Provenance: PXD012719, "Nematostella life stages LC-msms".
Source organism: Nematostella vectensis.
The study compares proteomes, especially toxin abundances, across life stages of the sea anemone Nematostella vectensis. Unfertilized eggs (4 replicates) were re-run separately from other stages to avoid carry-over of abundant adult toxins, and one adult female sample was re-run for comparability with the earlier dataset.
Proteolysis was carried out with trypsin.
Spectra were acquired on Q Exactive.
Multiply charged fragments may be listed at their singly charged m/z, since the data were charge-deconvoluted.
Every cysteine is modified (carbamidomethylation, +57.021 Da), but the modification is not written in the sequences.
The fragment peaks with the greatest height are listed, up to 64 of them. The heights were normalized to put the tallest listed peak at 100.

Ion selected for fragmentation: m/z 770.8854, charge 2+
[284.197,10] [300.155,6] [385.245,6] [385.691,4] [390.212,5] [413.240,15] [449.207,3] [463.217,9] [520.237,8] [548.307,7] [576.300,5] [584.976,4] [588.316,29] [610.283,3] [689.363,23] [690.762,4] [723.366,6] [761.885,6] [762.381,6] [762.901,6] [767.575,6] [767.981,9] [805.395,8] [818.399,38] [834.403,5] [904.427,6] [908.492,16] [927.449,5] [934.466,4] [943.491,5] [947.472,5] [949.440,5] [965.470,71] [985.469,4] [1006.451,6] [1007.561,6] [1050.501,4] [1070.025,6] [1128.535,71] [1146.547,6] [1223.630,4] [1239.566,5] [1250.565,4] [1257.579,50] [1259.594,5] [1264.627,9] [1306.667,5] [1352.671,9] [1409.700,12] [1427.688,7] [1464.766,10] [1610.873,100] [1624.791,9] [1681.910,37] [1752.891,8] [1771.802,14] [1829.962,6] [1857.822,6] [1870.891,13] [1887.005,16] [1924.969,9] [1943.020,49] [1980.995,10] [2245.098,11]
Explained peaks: 390.212 y3 +GWK | 588.316 y5 +PT | 689.363 y6 +T | 818.399 y7 +E | 965.470 y8 +F | 1128.535 y9 +Y | 1257.579 y10 +E | 1427.688 y12 +GI | 284.197 b3 +LGI | 413.240 b4 +E | 576.300 b5 +Y | 723.366 b6 +F | 1050.501 b9 +ETP | 947.472 y8-H2O | 1239.566 y10-H2O | 1352.671 y11-H2O | 834.403 b7-H2O | 385.245 a4 | 548.307 a5 | 761.885 parent-H2O 2+ | 762.381 parent-NH3 2+ | 300.155 int. GIE | 463.217 int. GIEY
Shortlist:
1) LGIEYFETPTGWK	99%
Elemental formula: C74H105N15O21
Error: -3.0 ppm
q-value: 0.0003
Source protein: phosphoglucomutase (alpha-D-glucose-1,6-bisphosphate-dependent) (NEMVEDRAFT_v1g235307, A7SDH5)
Organism: Nematostella vectensis
Measured neutral mass: 1539.756 Da
Order not fixed by the main ion series: G2-I3, G11-K13